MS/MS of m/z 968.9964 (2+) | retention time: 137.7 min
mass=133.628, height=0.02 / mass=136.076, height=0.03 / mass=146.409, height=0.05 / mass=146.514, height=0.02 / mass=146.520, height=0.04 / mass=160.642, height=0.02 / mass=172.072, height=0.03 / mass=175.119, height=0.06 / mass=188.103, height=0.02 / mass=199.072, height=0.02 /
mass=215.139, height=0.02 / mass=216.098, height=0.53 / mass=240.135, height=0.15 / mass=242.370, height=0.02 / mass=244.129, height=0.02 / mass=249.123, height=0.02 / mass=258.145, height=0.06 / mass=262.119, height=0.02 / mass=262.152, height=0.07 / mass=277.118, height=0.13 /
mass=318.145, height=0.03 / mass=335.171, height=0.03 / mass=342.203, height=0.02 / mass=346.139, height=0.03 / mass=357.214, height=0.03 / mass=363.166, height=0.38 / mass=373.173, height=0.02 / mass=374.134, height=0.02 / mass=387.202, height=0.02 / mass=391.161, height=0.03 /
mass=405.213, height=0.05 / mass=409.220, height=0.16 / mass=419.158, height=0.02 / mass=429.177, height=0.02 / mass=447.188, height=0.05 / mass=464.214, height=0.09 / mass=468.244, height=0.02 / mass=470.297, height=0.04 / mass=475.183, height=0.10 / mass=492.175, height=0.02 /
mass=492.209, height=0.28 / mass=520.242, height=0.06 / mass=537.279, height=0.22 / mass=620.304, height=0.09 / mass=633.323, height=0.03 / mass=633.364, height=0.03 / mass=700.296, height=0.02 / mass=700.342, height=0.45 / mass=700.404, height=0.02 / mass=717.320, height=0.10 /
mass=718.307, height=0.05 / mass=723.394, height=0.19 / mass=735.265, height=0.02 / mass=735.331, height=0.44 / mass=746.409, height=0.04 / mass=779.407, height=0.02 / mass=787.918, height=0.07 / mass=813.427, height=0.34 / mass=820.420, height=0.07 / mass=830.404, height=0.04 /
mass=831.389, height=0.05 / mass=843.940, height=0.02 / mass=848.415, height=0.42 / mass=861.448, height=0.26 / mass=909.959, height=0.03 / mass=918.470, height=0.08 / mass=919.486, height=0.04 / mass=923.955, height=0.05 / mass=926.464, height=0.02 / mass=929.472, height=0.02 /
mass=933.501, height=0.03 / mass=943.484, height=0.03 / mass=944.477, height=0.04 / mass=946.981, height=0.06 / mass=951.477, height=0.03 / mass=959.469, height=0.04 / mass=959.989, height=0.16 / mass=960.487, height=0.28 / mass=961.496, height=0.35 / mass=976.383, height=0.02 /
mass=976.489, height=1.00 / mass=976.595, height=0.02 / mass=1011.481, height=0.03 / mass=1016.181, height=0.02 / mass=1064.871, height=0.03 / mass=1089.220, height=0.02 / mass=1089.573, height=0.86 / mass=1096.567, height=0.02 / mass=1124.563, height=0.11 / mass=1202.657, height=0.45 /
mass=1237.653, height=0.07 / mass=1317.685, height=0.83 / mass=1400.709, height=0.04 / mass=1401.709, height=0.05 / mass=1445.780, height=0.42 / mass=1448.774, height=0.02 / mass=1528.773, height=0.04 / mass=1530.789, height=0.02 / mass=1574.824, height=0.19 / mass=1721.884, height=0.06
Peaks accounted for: 976.489 -> y7+, 1089.573 -> y8+, 1317.685 -> y10+, 216.098 -> b2+, 1202.657 -> y9+, 700.342 -> y5+, 735.331 -> b6+, 848.415 -> b7+, 1445.780 -> y11+, 363.166 -> b3+, 961.496 -> b8+, 813.427 -> y6+, 492.209 -> b4+, 960.487 -> precursor-NH3++, 861.448 -> y13++, 537.279 -> y4+, 1574.824 -> y12+, 723.394 -> y11++, 409.220 -> y3+, 959.989 -> precursor-H2O++, 240.135 -> EK-H2O internal, 277.118 -> FE internal, 1124.563 -> b9+, 475.183 -> b4-NH3+, 717.320 -> b6-H2O+, 620.304 -> b5+, 464.214 -> a4+, 918.470 -> y14++, 1237.653 -> b10+, 787.918 -> y12++, 820.420 -> a7+, 262.152 -> y2+, 1721.884 -> y13+, 258.145 -> EK internal, 520.242 -> FEKD internal, 175.119 -> y1+, 831.389 -> b7-NH3+, 718.307 -> b6-NH3+, 1401.709 -> b11+ 13C, 405.213 -> FEK internal, 1528.773 -> b12+, 830.404 -> b7-H2O+, 470.297 -> KDII internal, 944.477 -> b8-NH3+, 959.469 -> y7-NH3+, 1400.709 -> b11+, 136.076 -> Imm-Y, 943.484 -> b8-H2O+, 391.161 -> NFE internal, 909.959 -> y14-NH3++, 357.214 -> KDI internal, 346.139 -> b3-NH3+, 933.501 -> a8+, 335.171 -> a3+, 188.103 -> a2+, 387.202 -> FEK-H2O internal, 342.203 -> DII internal, 262.119 -> NF internal, 373.173 -> EKD internal, 249.123 -> FE-CO internal, 779.407 -> y12-NH3++, 244.129 -> KD internal, 199.072 -> b2-NH3+, 1096.567 -> a9+
Suggested sequence: TNFEKDIIYLYQFSR
Chance of being right: 99%
PTMs: none; Theoretical neutral mass: 1935.9731 Da; Matched intensity: 92%; Protein match: Failed axon connections (fax, Q95RI5); Precursor neutral mass: 1935.978 Da; Order not fixed by the main ion series: none

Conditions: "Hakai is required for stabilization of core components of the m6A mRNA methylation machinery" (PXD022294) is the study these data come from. The specimen is from Drosophila melanogaster. Experimental condition: strain: S2R+; material: cells; silac mix: Hakai knockdown (heavy) vs lacZ control knockdown (light), forward. The sample was digested using trypsin. Which instrument and fragmentation? Q Exactive Plus and HCD.